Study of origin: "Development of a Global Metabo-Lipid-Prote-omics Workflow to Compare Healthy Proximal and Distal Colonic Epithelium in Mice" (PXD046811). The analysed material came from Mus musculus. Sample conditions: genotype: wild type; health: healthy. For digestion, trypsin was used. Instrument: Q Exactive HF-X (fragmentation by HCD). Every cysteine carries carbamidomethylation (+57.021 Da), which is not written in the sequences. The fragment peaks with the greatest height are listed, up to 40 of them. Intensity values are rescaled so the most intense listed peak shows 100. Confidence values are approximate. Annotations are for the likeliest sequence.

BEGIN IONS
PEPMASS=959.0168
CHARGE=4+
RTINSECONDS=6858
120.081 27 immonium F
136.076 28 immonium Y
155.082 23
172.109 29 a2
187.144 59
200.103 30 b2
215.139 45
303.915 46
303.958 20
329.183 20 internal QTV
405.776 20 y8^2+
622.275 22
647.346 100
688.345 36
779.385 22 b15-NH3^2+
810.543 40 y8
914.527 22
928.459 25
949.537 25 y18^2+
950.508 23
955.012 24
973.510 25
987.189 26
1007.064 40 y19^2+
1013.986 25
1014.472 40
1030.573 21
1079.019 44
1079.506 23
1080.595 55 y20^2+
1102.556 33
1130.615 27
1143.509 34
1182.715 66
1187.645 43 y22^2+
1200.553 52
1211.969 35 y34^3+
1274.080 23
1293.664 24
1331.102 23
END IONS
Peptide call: QAPQTVHLPSGETLDVFDAAERYQQAGLPLIVLAGK
Posterior probability: 0.60
Lower-ranked matches: none of these [0.40]
Observed mass: 3832.038 Da